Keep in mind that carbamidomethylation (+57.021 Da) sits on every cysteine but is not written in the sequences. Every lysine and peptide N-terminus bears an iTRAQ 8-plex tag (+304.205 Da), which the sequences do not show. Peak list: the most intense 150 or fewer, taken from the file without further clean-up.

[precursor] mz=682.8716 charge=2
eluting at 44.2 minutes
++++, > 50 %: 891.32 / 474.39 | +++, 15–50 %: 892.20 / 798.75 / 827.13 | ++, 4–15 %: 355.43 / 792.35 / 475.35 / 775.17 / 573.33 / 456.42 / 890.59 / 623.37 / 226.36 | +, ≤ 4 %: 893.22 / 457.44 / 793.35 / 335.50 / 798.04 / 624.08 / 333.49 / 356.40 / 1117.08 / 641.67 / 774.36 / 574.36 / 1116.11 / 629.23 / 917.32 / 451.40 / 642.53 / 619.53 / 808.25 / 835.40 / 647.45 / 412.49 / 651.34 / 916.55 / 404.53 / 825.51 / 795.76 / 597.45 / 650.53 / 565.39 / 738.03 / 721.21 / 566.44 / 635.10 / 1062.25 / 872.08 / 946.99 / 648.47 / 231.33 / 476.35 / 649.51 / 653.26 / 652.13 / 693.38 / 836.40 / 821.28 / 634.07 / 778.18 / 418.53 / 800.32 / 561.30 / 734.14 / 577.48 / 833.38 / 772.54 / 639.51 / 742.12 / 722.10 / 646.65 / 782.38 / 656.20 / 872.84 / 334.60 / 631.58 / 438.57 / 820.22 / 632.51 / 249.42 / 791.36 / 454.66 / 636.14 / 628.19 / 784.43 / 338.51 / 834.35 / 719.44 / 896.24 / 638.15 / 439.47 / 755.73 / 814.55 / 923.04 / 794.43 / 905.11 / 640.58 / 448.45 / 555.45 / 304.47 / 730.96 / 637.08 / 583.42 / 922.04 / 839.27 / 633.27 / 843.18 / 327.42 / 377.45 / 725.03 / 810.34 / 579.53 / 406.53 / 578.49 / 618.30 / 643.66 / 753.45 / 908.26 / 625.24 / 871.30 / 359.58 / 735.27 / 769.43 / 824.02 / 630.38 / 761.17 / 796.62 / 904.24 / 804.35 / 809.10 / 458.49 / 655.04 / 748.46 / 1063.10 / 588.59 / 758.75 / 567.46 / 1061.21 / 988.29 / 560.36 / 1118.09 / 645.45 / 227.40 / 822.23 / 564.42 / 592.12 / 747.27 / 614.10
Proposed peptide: LM(+15.99)QVVPQET
Certainty: 0.98
Mods: oxidation on M2; Formula: C52[13C]7H101N14[15N]O19S; Calculated monoisotopic mass: 1363.7324 Da; Bonds covered: 2 of 8; Measured neutral mass: 1363.729 Da
Fragment annotation: 474.39 y4; 573.33 y5; 792.35 b4; 891.32 b5; 456.42 y4-H2O; 457.44 y4-H2O 13C; 475.35 y4 13C; 574.36 y5 13C; 793.35 b4 13C; 892.20 b5 13C

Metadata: Sample source (organism): Rattus rattus. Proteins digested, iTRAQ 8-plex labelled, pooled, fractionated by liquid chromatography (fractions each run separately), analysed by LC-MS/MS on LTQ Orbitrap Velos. Sample details: material: INS-1E insulinoma cells; strain: INS-1E. The digest was prepared with trypsin. Fragmentation: CID; instrument: LTQ Orbitrap Velos. Expect fragment mass errors of up to 0.5 m/z.